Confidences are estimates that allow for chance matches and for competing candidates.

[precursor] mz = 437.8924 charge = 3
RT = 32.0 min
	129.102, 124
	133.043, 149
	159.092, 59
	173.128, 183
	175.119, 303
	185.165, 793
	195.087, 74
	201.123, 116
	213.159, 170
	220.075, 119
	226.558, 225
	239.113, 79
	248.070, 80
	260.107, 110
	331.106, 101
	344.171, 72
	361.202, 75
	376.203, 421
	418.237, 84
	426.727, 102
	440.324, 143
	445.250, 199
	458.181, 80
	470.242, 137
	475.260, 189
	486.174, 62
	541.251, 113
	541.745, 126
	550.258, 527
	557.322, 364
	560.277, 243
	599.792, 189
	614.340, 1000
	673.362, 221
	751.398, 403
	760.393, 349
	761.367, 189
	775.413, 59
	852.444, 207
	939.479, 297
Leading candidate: IVC[Carbamidomethyl]STHGPVWR, 0.95; else VIC[Carbamidomethyl]STHGPVWR, 0.05
Another sequence also explains some of the peaks.
Modifications: carbamidomethylation on C3; Precursor mass error: -0.0 ppm; Matched intensity: 74%; Cleavages seen: 9 of 10; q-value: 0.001; Source protein: FprA family A-type flavoprotein (CBS1_09745, A0ABX5QU41); Position in protein: 220-230
Peak identities, assuming the first:
imm. C(cam)	133.043
imm. W	159.092
y1	175.119
a2	185.165
internal-HG	195.087
b2	213.159
internal-C[Carbamidomethyl]S-CO	220.075
internal-TH	239.113
internal-C[Carbamidomethyl]S	248.070
internal-VC[Carbamidomethyl]	260.107
y2-NH3	344.171
y2	361.202
y6^2+	376.203
y7^2+	426.727
y8^2+	470.242
internal-C[Carbamidomethyl]STH	486.174
y9-H2O^2+	541.251
y9-NH3^2+	541.745
y9^2+	550.258
y4	557.322
b10-H2O^2+	560.277
y10^2+	599.792
y5	614.340
y6	751.398
y7	852.444
y8	939.479

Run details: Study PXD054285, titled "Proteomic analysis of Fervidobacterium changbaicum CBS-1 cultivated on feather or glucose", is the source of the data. Material from Fervidobacterium changbaicum was analysed. Peptides were generated by digestion with trypsin. The measurements were made on Orbitrap Exploris 480.